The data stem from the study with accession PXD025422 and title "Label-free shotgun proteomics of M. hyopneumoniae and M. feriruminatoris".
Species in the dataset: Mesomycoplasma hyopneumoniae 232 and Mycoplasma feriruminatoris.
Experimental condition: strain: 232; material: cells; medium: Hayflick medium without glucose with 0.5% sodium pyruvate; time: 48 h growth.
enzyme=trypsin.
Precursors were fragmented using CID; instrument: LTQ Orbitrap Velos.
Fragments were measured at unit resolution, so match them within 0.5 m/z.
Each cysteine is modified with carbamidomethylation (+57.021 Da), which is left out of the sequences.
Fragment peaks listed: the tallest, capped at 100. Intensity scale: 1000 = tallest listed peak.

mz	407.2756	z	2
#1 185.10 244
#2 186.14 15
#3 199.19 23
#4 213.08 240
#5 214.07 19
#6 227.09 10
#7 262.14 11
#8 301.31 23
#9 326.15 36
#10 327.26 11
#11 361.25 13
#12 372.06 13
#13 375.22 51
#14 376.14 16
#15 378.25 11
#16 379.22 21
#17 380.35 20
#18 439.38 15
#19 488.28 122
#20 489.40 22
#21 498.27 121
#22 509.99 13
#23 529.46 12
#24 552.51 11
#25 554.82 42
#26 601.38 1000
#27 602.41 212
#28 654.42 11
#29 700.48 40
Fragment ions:
185.10 a2
213.08 b2
262.14 y2
301.31 y5++
326.15 b3
375.22 y3
376.14 y3 M+1
488.28 y4
489.40 y4 M+1
601.38 y5
602.41 y5 M+1
700.48 y6
Putative IDs:
1) LVILLDK | firm, 99%
Monoisotopic mass: 812.5371 Da
Precursor error: -0.6 ppm
Explained intensity: 84%
Bond coverage: 5 of 6
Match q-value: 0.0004
Taxon: Mesomycoplasma hyopneumoniae
Termini: one end was not made by the enzyme
Order not fixed by the main ion series: D6-K7